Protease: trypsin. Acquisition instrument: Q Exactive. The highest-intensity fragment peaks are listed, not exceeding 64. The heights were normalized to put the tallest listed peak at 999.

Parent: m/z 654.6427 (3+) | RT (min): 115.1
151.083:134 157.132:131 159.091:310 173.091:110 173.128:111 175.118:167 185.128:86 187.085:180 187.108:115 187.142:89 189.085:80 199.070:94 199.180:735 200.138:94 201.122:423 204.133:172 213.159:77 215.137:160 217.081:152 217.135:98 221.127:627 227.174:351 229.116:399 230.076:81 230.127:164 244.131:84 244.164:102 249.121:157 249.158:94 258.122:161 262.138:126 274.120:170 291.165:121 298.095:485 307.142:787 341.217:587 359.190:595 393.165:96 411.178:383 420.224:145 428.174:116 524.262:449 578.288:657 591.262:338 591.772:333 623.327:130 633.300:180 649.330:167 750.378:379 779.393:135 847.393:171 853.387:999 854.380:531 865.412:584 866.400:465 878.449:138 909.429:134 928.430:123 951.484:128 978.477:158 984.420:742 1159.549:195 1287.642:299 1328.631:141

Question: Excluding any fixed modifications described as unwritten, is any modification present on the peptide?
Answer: The answer is yes: carbamidomethylation on C2 and carbamidomethylation on C16.

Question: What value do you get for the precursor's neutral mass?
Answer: It comes to 1960.906 Da, via (m/z − 1.00728) × 3.

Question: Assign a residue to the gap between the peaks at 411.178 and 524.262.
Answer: Subtraction gives 113.084, which matches the residue mass of leucine or isoleucine (L/I) (113.084).

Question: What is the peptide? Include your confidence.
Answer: HC[Carbamidomethyl]IIVDDMIDTAGTLC[Carbamidomethyl]K 99%

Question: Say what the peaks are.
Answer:
b7 853.39
y2 307.14
b8 984.42
y5 578.29
b2 298.10
b4 524.26
b3 411.18
y7 750.38
y8-H2O 847.39
y6 649.33
y9 978.48
y3 420.22
b5 623.33
b3-H2O 393.17

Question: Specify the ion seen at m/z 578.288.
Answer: The signal at m/z 578.288 is annotated y5: the last 5 residues (GTLCK), charge 1+.

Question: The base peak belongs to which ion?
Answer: The m/z 853.387 peak is b7, meaning the first 7 residues (HCIIVDD), charge 1+.

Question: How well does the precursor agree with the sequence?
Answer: Error +0.3 ppm vs. calculated m/z 654.6425.

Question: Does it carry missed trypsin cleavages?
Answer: No missed sites.